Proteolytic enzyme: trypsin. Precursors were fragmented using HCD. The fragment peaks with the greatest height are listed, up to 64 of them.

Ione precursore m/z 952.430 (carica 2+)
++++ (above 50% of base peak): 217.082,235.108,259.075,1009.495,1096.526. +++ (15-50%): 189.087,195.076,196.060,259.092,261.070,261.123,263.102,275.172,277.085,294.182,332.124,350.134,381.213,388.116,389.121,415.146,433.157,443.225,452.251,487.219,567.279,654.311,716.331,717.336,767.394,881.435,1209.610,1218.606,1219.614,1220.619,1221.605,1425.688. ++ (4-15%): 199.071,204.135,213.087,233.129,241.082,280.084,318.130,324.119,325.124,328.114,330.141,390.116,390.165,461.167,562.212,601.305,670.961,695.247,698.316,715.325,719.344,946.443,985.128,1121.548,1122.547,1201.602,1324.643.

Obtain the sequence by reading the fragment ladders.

Converting the precursor at m/z 952.430 (2+) to neutral mass gives 1902.845 Da.

For the y series, read from the C-terminus and start from water plus a proton (19.018):
y2 294.182: +275.164 = a gap that could be F + K
y3 381.213: +87.031 = S
y4 452.251: +71.038 = A
y5 567.279: +115.028 = D
y6 654.311: +87.032 = S
y7 767.394: +113.083 = L/I
y8 881.435: +114.041 = N
y 1009.495: +128.060 = a gap that could be Q, or A + G
y 1096.526: +87.031 = S
y 1209.610: +113.084 = L/I
y 1324.643: +115.033 = D
y 1425.688: +101.045 = T
Subtract the last y ion from the whole peptide (MH+): 478.16 = a gap that this step does not resolve

b series, N-terminal end first, starting from the mass of a proton (1.007):
b2 263.102: +262.095 = a gap that could be D + F, or M + M
b3 350.134: +87.032 = S
b 695.247: +345.113 = a gap that this step does not resolve

Joining the ladders at b 350.134 and y 1425.688: 129.04 = E

Combined: (262.095 Da)SETDLS(128.060 Da)NLSDAS(275.164 Da). These steps give only the mass of each gap. Mass does not tell L from I, so L stands for either.

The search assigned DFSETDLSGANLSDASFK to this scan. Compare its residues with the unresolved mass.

DF accounts for the 262.095 gap (calc. 262.095).
GA accounts for the 128.060 gap (calc. 128.059).
FK accounts for the 275.164 gap (calc. 275.163).
Peptide mass: 1902.848 Da (calculated).

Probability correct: 99%
Interpreted peaks:
189.087	int(SE-CO)
199.071	int(SE-H2O)
217.082	int(SE)
235.108	a2
263.102	b2
294.182	y2
318.130	int(SET)
330.141	int(SGAN)
332.124	b3-H2O
350.134	b3
381.213	y3
433.157	int(SETD)
452.251	y4
461.167	b4-H2O
562.212	b5-H2O
567.279	y5
654.311	y6
695.247	b6
767.394	y7
881.435	y8
1009.495	y10
1096.526	y11
1209.610	y12
1324.643	y13
1425.688	y14